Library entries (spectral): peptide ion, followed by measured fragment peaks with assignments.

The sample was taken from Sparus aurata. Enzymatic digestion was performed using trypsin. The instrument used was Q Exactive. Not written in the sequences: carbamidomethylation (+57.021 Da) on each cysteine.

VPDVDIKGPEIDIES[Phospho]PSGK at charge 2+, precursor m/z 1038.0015
```text
989.011[10000] = precursor-H3PO4++
1210.588[5254] = y12-H3PO4+
388.217[4282] = y4+
526.250[3960] = b5+
427.182[2971] = internal-PDVD
312.154[2627] = b3+
811.906[2401]
1308.569[2247] = y12+
1338.690[2196] = y13-H3PO4+
699.368[1796] = y7-H3PO4+
980.008[1705]
586.283[1700] = y6-H3PO4+
213.086[1658] = internal-PD
1153.570[1587] = y11-H3PO4+
555.217[1560] = y5+
824.448[1547] = b8+
611.337[1528] = a6+
1589.812[1451] = b15-H3PO4+
639.332[1434] = b6+
912.372[1384] = y8+
291.166[1375] = y3+
767.428[1373] = b7+
597.261[1365]
411.220[1282] = b4+
1112.541[1156]
939.476[1111] = y18-H3PO4++
1163.634[1088] = b11+
441.990[1064]
1324.042[1058]
457.238[1058] = y5-H3PO4+
1436.660[1040] = y13+
1145.593[991]
282.874[984]
1050.463[959]
1451.761[953] = y14-H3PO4+
765.896[914]
226.119[884]
204.134[883] = y2+
753.418[873]
246.211[869]
883.669[865]
438.204[861]
840.751[839]
```
Est. probability: 99%